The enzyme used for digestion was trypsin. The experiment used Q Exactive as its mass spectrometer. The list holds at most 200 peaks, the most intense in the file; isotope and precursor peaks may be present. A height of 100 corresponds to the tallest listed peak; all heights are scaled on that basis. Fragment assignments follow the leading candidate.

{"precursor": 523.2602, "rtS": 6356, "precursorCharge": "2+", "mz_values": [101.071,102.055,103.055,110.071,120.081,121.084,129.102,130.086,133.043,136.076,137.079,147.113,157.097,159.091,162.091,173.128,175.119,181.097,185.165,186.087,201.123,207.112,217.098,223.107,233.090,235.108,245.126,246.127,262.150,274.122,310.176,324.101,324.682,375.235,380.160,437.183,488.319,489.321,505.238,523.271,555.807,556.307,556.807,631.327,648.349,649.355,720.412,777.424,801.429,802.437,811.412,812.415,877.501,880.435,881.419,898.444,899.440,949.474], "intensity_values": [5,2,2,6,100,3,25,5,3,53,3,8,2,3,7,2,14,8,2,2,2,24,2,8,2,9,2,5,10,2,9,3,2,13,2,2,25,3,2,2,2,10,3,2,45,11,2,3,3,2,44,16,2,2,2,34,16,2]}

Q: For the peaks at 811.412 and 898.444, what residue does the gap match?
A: For a gap of 87.032, the match is serine (S), with residue mass 87.032.

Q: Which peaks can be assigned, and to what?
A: 120.081: imm(F) | 121.084: imm(F) M+1 | 133.043: imm(C(cam)) | 136.076: imm(Y) | 137.079: imm(Y) M+1 | 173.128: internal-LS-28 | 175.119: y1 | 201.123: internal-LS | 207.112: a2 | 217.098: b2-18 | 235.108: b2 | 245.126: y2-17 | 246.127: internal-C(+57.02)L-28 | 262.150: y2 | 274.122: internal-C(+57.02)L | 324.101: internal-YC(+57.02) | 324.682: y5(2+) | 375.235: y3 | 380.160: b3-18 | 437.183: internal-YC(+57.02)L | 488.319: y4 | 489.321: y4 M+1 | 631.327: y5-17 | 648.349: y5 | 649.355: y5 M+1 | 811.412: y6 | 812.415: y6 M+1 | 880.435: y7-18 | 881.419: y7-17 | 898.444: y7 | 899.440: y7 M+1

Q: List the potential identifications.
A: FSYC(+57.02)LLSR (prob. 99%)

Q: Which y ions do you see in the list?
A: y1, y2, y3, y4, y5, y6 and y7.